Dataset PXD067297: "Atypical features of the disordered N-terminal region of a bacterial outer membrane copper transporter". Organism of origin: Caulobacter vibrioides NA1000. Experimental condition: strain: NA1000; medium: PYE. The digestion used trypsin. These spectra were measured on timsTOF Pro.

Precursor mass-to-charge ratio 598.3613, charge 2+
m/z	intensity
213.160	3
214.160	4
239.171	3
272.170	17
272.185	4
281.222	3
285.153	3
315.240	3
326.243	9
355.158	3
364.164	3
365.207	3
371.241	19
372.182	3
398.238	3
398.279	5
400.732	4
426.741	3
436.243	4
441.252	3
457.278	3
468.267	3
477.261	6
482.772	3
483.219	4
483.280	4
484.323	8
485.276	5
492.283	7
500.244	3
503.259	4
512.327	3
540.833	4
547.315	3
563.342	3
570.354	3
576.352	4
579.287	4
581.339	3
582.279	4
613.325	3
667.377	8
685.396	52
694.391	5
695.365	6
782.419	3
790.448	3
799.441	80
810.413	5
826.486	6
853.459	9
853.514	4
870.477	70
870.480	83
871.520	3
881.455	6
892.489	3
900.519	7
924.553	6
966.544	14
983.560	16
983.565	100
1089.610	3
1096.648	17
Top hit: VLIANSNLVPR
Chance of being right: 99%
Molecular formula: C53H94N16O15 | Monoisotopic mass: 1194.7085 Da | Precursor error: -0.3 ppm | Bond coverage: 8 of 10 | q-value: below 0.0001 | Protein: Urocanate hydratase (hutU, B8H2R9) | Residues: 99-109 | Taxon: Caulobacter vibrioides | Neutral mass: 1194.708 Da
Peak identities:
m/z 272.170: y2
m/z 371.241: y3
m/z 484.323: y4
m/z 685.396: y6
m/z 799.441: y7
m/z 870.480: y8
m/z 983.565: y9
m/z 492.283: y9++
m/z 1096.648: y10
m/z 213.160: b2
m/z 326.243: b3
m/z 924.553: b9
m/z 782.419: y7-NH3
m/z 853.459: y8-NH3
m/z 426.741: y8-H2O++
m/z 966.544: y9-NH3
m/z 483.280: y9-H2O++
m/z 694.391: b7-H2O
m/z 695.365: b7-NH3